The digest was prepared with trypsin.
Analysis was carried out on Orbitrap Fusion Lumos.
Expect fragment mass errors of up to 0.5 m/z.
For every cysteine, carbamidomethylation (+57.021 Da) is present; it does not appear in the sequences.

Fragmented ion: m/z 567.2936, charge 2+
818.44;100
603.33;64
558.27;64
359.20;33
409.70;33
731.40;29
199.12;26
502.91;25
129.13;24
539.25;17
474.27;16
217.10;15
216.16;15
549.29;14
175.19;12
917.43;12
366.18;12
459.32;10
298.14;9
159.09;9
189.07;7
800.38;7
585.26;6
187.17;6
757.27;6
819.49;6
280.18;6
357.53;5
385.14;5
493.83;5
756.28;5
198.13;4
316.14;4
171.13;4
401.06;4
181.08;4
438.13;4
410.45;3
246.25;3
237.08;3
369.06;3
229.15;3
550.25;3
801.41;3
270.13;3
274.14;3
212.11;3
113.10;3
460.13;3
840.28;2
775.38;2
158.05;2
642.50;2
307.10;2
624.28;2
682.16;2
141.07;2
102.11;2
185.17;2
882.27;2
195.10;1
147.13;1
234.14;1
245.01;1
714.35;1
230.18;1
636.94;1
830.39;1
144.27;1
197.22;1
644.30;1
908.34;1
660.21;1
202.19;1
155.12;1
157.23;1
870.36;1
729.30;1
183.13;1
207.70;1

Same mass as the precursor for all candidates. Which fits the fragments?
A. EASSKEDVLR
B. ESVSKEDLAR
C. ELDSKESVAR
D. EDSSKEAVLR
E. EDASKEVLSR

B. b and y ions that find a matching peak: 3 for A, 16 for B, 3 for C, 4 for D and 11 for E.

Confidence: 99%
Peak labels:
* 158.05 = y1-NH3+
* 175.19 = y1+
* 189.07 = a2+
* 199.12 = b2-H2O+
* 217.10 = b2+
* 229.15 = y2-NH3+
* 246.25 = y2+
* 298.14 = b3-H2O+
* 316.14 = b3+
* 359.20 = y3+
* 366.18 = y6++
* 385.14 = b4-H2O+
* 409.70 = y7++
* 459.32 = y8++
* 474.27 = y4+
* 502.91 = y9++
* 558.27 = precursor-H2O++
* 585.26 = y5-H2O+
* 603.33 = y5+
* 731.40 = y6+
* 757.27 = b7-H2O+
* 775.38 = b7+
* 800.38 = y7-H2O+
* 818.44 = y7+
* 819.49 = y7+ M+1
* 917.43 = y8+